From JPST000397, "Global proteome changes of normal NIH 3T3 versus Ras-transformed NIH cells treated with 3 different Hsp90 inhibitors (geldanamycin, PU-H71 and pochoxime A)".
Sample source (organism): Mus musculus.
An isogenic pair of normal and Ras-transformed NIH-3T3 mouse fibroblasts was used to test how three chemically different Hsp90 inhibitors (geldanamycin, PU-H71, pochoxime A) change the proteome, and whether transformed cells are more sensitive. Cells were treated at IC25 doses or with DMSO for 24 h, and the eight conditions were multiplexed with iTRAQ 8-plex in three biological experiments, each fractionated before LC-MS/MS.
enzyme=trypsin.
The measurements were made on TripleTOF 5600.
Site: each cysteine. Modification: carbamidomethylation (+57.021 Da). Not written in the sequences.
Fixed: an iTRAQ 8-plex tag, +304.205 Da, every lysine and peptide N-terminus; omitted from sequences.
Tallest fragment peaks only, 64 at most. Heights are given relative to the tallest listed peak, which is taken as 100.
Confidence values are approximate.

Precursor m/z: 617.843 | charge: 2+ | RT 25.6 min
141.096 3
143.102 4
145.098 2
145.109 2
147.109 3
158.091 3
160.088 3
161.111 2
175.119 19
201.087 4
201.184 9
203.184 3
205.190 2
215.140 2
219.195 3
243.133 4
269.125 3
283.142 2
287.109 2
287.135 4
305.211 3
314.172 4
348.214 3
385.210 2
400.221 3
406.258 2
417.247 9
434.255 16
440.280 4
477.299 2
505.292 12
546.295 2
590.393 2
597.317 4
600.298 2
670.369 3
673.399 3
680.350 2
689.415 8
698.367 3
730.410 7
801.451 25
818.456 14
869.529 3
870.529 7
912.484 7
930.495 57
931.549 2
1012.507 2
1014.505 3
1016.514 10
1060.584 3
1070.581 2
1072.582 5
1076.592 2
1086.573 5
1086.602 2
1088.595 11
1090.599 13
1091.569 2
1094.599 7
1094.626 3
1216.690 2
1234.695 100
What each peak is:
175.119 → y1
417.247 → y3
546.295 → y4
730.410 → y6
801.451 → y7
434.255 → b1
505.292 → b2
689.415 → b4
818.456 → b5
931.549 → b6
1060.584 → b7
158.091 → y1-NH3
287.135 → y2-NH3
400.221 → y3-NH3
600.298 → y5-NH3
406.258 → a1
477.299 → a2
1234.695 → p
314.172 → internal IAE
385.210 → internal AIAE
305.211 → intact tag
Peptide: EAIAELER
Certainty: strong, 90%
Molecular formula: C46[13C]7H91N14[15N]O18; Matched intensity: 53%; Bond coverage: 6 of 7; Species: Mus musculus; Neutral mass: 1233.671 Da; Order not shown by the fragments: I3-A4